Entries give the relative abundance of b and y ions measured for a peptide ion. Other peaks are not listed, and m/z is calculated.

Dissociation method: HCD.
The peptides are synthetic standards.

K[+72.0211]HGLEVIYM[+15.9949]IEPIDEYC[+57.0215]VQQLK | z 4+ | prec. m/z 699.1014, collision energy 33
peak 147.113 100 <y1>, peak 260.197 53 <y2>, peak 338.182 61 <b2>, peak 338.187 61 <b8^3>, peak 516.314 54 <y4>, peak 615.382 77 <y5>, peak 736.399 16 <b6>, peak 775.413 42 <y6>,
peak 849.483 25 <b7>

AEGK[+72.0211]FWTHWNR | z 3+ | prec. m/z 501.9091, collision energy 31
peak 175.119 56 <y1>, peak 201.087 70 <b2>, peak 258.108 4 <b3>, peak 289.162 32 <y2>, peak 306.654 30 <y4^2>, peak 357.178 38 <y5^2>, peak 396.190 2 <b6^2>, peak 450.217 28 <y6^2>,
peak 475.241 65 <y3>, peak 515.243 8 <b8^2>, peak 523.751 63 <y7^2>, peak 612.300 61 <y4>, peak 623.809 5 <y8^2>, peak 652.320 100 <y9^2>, peak 713.348 88 <y5>, peak 716.841 13 <y10^2>,
peak 892.420 1 <b7>, peak 899.427 58 <y6>, peak 1029.479 4 <b8>, peak 1046.495 54 <y7>

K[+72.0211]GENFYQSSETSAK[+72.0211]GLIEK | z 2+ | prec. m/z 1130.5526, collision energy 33
peak 147.113 43 <y1>, peak 258.145 100 <b2>, peak 276.155 61 <y2>, peak 389.239 63 <y3>, peak 502.324 45 <y4>

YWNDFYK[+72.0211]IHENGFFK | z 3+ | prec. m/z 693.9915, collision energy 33
peak 147.113 35 <y1>, peak 221.128 100 <y3^2>, peak 294.181 31 <y2>, peak 350.150 18 <b2>, peak 439.711 6 <y7^2>, peak 496.253 7 <y8^2>, peak 596.311 12 <y9^2>, peak 612.314 9 <y5>,
peak 677.843 17 <y10^2>, peak 741.357 16 <y6>, peak 808.891 8 <y12^2>, peak 865.912 19 <y13^2>, peak 878.416 60 <y7>, peak 991.500 34 <y8>, peak 1191.616 22 <y9>, peak 1354.679 15 <y10>

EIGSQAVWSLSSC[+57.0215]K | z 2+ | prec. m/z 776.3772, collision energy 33
peak 147.113 10 <y1>, peak 243.134 17 <b2>, peak 300.155 23 <b3>, peak 307.143 22 <y2>, peak 394.175 28 <y3>, peak 481.208 44 <y4>, peak 515.246 3 <b5>, peak 586.283 4 <b6>,
peak 594.292 22 <y5>, peak 681.324 58 <y6>, peak 711.856 3 <y13^2>, peak 867.403 100 <y7>, peak 966.471 49 <y8>, peak 1037.508 42 <y9>, peak 1165.567 10 <y10>, peak 1252.599 13 <y11>,
peak 1309.620 31 <y12>

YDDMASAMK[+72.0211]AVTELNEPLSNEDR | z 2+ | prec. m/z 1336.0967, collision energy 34
peak 175.119 74 <y1>, peak 290.146 23 <y2>, peak 394.124 41 <b3>, peak 620.263 18 <y5>, peak 830.400 100 <y7>, peak 959.443 19 <y8>, peak 959.465 19 <y16^2>, peak 1073.486 45 <y9>,
peak 1186.570 59 <y10>, peak 1315.612 22 <y11>, peak 1416.660 66 <y12>, peak 1515.729 50 <y13>, peak 1586.766 34 <y14>, peak 1786.882 24 <y15>

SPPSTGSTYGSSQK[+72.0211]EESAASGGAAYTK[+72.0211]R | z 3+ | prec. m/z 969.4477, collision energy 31
peak 175.119 43 <y1>, peak 185.092 37 <b2>, peak 282.145 9 <b3>, peak 369.177 7 <b4>, peak 375.235 17 <y2>, peak 470.225 7 <b5>, peak 476.283 40 <y3>, peak 491.751 10 <y9^2>,
peak 527.246 18 <b6>, peak 562.788 1 <y11^2>, peak 614.278 18 <b7>, peak 639.346 64 <y4>, peak 670.826 2 <y13^2>, peak 710.383 54 <y5>, peak 715.326 17 <b8>, peak 719.328 14 <b14^2>,
peak 781.420 35 <y6>, peak 783.850 7 <b15^2>, peak 838.442 52 <y7>, peak 848.371 6 <b16^2>, peak 878.389 34 <b9>, peak 891.887 4 <b17^2>, peak 895.463 98 <y8>, peak 935.411 13 <b10>,
peak 982.495 100 <y9>, peak 1006.440 4 <b20^2>, peak 1022.443 5 <b11>, peak 1053.532 72 <y10>, peak 1109.475 6 <b12>, peak 1124.569 39 <y11>, peak 1134.499 1 <b24^2>, peak 1211.601 11 <y12>,
peak 1237.533 19 <b13>, peak 1340.644 8 <y13>, peak 1437.649 12 <b14>, peak 1469.687 14 <y14>, peak 1566.692 6 <b15>, peak 1782.766 2 <b17>, peak 1924.841 1 <b19>

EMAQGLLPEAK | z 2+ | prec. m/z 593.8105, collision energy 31
peak 147.113 28 <y1>, peak 218.150 28 <y2>, peak 261.090 21 <b2>, peak 332.127 11 <b3>, peak 347.193 3 <y3>, peak 428.250 5 <y8^2>, peak 444.245 100 <y4>, peak 460.186 2 <b4>,
peak 463.769 1 <y9^2>, peak 517.208 3 <b5>, peak 557.329 28 <y5>, peak 630.292 2 <b6>, peak 670.413 9 <y6>, peak 727.435 64 <y7>, peak 855.493 5 <y8>, peak 926.531 26 <y9>

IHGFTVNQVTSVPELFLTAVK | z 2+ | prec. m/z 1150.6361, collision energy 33
peak 147.113 20 <y1>, peak 246.181 19 <y2>, peak 251.150 100 <b2>, peak 308.172 68 <b3>, peak 317.218 21 <y3>, peak 418.266 38 <y4>, peak 455.240 16 <b4>, peak 531.350 19 <y5>,
peak 556.288 11 <b5>, peak 655.356 26 <b6>, peak 678.419 16 <y6>, peak 769.399 20 <b7>, peak 791.503 9 <y7>, peak 897.458 37 <b8>, peak 996.526 36 <b9>, peak 1017.598 94 <y9>,
peak 1116.666 6 <y10>, peak 1184.606 13 <b11>, peak 1203.698 13 <y11>, peak 1283.674 46 <b12>, peak 1304.746 31 <y12>, peak 1403.814 15 <y13>, peak 1509.770 14 <b14>, peak 1531.873 6 <y14>,
peak 1645.916 10 <y15>

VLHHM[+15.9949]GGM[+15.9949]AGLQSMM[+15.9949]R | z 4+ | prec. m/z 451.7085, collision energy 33
peak 175.119 19 <y1>, peak 213.160 5 <b2>, peak 227.101 3 <y3^2>, peak 250.123 5 <b7^3>, peak 270.617 3 <y4^2>, peak 299.135 15 <b8^3>, peak 322.154 19 <y2>, peak 350.219 7 <b3>,
peak 374.682 73 <b7^2>, peak 448.199 100 <b8^2>, peak 453.195 15 <y3>, peak 483.718 43 <b9^2>, peak 487.278 5 <b4>, peak 512.229 52 <b10^2>, peak 540.227 45 <y4>, peak 634.313 3 <b5>,
peak 668.285 15 <y5>, peak 748.356 12 <b7>, peak 895.391 4 <b8>, peak 1023.450 15 <b10>

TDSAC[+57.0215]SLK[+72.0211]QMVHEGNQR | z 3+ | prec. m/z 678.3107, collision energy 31
peak 175.119 59 <y1>, peak 217.082 100 <b2>, peak 303.178 5 <y2>, peak 304.114 59 <b3>, peak 417.220 10 <y3>, peak 474.242 48 <y4>, peak 485.730 8 <y8^2>, peak 535.182 2 <b5>,
peak 603.284 21 <y5>, peak 649.817 11 <y10^2>, peak 706.359 79 <y11^2>, peak 740.343 75 <y6>, peak 749.875 57 <y12^2>, peak 808.856 3 <b14^2>, peak 839.412 64 <y7>, peak 865.877 1 <b15^2>,
peak 970.452 30 <y8>, peak 1098.511 41 <y9>, peak 1298.627 6 <y10>, peak 1498.743 5 <y12>

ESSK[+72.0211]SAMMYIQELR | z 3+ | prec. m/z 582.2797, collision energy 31
peak 175.119 36 <y1>, peak 209.126 4 <y3^2>, peak 217.082 4 <b2>, peak 288.203 37 <y2>, peak 329.698 6 <y5^2>, peak 397.173 9 <b7^2>, peak 411.229 8 <y6^2>, peak 417.246 27 <y3>,
peak 504.230 3 <b4>, peak 545.304 100 <y4>, peak 591.262 2 <b5>, peak 600.767 1 <b10^2>, peak 658.388 70 <y5>, peak 662.299 5 <b6>, peak 721.363 1 <y11^2>, peak 785.860 1 <b13^2>,
peak 793.340 9 <b7>, peak 821.452 49 <y6>, peak 952.492 14 <y7>, peak 1083.533 4 <y8>, peak 1087.443 4 <b9>, peak 1154.570 3 <y9>